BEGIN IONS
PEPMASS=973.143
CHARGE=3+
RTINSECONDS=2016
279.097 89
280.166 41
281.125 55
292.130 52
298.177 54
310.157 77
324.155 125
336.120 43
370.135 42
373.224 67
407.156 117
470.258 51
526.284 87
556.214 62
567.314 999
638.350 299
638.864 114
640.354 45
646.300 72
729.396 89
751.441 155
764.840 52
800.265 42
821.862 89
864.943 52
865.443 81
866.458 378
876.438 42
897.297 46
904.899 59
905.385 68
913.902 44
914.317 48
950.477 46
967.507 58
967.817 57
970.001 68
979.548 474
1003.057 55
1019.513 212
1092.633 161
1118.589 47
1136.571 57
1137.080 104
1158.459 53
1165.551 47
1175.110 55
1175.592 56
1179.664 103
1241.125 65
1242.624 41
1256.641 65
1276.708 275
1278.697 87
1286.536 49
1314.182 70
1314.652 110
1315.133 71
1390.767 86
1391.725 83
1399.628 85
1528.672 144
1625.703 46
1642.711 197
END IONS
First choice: YQK(bio)GFEPLPAGFTHVPYGDLEAVR - weak
Labelled peaks: 1019.513 (y9), 1118.589 (y10), 864.943 (y16++), 970.001 (y18++), 1136.571 (y21++), 292.130 (b2), 646.300 (b3), 865.443 (y16++ iso1), 1137.080 (y21++ iso1)

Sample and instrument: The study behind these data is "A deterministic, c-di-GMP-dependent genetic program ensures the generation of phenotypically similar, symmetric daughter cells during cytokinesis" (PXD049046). The analysed material came from Myxococcus xanthus. Recorded for this sample: material: cells; treatment: biotin 100 µM and cephalexin 35 µg/ml; time: 4 h; medium: 1% CTT liquid medium; extract: streptavidin enrichment of biotinylated proteins, on-bead tryptic digest. Digestion protease: trypsin. MS2 spectra: HCD, acquired on Orbitrap Exploris 480.